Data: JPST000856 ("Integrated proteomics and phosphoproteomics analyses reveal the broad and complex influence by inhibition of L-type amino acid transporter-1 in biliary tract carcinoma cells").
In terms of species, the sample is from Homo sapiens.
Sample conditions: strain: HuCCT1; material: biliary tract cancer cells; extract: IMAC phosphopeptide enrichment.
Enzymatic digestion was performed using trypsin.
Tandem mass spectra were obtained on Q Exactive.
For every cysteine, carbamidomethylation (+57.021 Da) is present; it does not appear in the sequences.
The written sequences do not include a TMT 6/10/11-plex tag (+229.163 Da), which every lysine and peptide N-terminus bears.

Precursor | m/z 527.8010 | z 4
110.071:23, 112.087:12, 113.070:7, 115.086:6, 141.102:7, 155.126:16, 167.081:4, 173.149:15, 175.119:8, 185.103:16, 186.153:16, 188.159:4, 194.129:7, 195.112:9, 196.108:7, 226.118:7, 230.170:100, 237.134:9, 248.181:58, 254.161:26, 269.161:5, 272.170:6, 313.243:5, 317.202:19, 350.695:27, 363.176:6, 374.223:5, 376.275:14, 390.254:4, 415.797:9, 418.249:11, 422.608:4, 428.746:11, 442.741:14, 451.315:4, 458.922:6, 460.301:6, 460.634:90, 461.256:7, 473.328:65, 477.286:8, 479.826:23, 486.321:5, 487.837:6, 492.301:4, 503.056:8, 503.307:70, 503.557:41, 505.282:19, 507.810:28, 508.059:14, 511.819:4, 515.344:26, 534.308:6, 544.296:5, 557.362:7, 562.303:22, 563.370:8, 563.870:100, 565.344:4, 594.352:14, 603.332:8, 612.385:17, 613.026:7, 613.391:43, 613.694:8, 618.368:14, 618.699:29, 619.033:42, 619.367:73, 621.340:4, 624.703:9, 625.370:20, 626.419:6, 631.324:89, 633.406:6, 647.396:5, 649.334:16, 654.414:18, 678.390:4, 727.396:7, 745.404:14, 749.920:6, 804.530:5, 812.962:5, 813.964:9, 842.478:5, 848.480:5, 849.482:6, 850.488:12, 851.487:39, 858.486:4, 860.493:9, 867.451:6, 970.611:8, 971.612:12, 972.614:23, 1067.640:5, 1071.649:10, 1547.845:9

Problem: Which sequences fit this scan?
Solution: STSGS[Phospho]PRPAGAKPK
Conf.: 99%
Other possibilities: none

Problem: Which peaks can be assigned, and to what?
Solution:
| m/z | ion |
|---|---|
| 112.087 | imm. R-NH3 |
| 226.118 | int(PAG) |
| 230.170 | cleaved tag |
| 317.202 | b1 |
| 376.275 | y1 |
| 390.254 | a2 |
| 415.797 | y3++ |
| 418.249 | b2 |
| 442.741 | b7-H3PO4++ |
| 451.315 | y4++ |
| 460.634 | y9+++ |
| 473.328 | y2 |
| 477.286 | a3 |
| 479.826 | y5++ |
| 486.321 | int(GAK) |
| 503.307 | parent-H3PO4++++ |
| 503.557 | parent-H3PO4++++ 13C |
| 505.282 | b3 |
| 515.344 | y6++ |
| 534.308 | a4 |
| 544.296 | b4-H2O |
| 557.362 | int(AGAK) |
| 562.303 | b4 |
| 563.870 | y7++ |
| 631.324 | b5-H3PO4 |
| 633.406 | y8-NH3++ |
| 654.414 | int(PAGAK) |

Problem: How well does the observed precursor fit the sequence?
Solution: From the calculated m/z, 527.8013, an error of -0.5 ppm follows.

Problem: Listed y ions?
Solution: y1, y2, y3, y4, y5, y6, y7 and y9.